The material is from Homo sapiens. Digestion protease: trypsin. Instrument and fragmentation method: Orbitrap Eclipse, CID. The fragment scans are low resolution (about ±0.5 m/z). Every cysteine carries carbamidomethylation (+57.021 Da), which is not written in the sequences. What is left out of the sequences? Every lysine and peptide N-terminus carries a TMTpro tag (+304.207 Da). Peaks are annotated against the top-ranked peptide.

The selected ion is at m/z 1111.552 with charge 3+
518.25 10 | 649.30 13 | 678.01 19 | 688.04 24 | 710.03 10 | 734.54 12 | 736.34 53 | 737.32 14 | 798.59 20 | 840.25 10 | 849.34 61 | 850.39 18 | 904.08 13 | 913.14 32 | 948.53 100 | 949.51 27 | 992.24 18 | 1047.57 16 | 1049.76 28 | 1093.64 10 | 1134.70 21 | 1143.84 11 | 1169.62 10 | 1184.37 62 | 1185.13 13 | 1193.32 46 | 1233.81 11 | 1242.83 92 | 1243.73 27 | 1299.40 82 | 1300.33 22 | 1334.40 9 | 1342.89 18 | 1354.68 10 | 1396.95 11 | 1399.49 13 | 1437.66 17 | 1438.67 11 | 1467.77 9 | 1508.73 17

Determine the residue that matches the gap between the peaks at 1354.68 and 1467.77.
Difference 113.09, in line with leucine or isoleucine (L/I) (residue mass 113.08).

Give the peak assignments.
- y8, 948.53
- b20^2, 1242.83
- b21^2, 1299.40
- b19-18^2, 1184.37
- y7, 849.34
- y6, 736.34
- b19^2, 1193.32
- b13^2, 913.14
- b16^2, 1049.76
- y8 M+1, 949.51
- y10 or b18-18^2, 1134.70
- b11^2 or b4, 798.59
- b9^2, 678.01
- b22^2, 1342.89
- b15^2, 992.24
- y7 M+1, 850.39
- y13, 1437.66
- y14, 1508.73
- y9, 1047.57
- y6 M+1, 737.32
- b13-18^2, 904.08
- b23-18^2, 1399.49
- y5, 649.30
- b10^2, 734.54
- b18^2, 1143.84
- b20-18^2, 1233.81
- y13 M+1, 1438.67
- b9, 1354.68
- b7, 1169.62
- y4, 518.25
- b10, 1467.77

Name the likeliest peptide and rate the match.
HLNEEELGQLQTQASDTSVVLSMDNNR - 0.99